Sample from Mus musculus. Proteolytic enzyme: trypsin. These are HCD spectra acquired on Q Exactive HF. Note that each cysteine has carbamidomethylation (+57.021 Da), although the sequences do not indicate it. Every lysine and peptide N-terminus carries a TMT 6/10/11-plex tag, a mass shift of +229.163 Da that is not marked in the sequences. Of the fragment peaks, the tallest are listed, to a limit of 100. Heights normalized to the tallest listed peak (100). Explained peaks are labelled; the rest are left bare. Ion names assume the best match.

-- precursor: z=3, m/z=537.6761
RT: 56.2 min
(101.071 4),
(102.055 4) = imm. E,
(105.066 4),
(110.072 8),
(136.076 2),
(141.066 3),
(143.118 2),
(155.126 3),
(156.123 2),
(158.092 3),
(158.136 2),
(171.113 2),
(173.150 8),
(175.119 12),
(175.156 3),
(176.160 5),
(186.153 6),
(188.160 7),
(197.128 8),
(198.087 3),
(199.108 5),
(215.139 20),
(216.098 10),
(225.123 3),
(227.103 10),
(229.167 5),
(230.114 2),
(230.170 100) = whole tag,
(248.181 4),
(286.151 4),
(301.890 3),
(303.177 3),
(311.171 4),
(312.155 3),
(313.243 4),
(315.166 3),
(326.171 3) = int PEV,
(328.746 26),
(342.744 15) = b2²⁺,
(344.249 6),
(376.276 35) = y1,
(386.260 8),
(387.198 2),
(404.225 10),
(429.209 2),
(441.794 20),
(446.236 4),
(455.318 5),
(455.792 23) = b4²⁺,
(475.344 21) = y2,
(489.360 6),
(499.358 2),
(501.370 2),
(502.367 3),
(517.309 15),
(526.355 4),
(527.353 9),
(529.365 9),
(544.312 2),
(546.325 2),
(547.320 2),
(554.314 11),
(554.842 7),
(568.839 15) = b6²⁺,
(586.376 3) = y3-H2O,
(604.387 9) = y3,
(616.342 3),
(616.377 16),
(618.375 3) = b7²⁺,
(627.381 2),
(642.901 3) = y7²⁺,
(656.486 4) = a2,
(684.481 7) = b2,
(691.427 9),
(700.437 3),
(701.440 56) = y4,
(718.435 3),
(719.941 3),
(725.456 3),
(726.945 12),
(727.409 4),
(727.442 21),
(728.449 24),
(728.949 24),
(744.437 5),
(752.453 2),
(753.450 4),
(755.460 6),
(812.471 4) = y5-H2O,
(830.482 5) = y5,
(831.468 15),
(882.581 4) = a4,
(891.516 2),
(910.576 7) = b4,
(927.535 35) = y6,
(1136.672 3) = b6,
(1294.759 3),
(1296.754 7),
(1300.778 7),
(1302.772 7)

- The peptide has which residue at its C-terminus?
  Residue: lysine (K).

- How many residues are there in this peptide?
  8 residues in total.

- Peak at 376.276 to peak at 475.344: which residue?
  The gap amounts to 99.068; the matching residue is valine (V) at residue mass 99.068.

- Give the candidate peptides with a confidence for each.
  PKPEPEVK - firm, 99%

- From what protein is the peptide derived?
  Titin (Ttn, A2ASS6), residues 12813 to 12820.

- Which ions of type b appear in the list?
  b2, b4, b6 and b7.

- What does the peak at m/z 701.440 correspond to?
  For m/z 701.440, the assignment is y4: the last 4 residues (PEVK), charge 1+.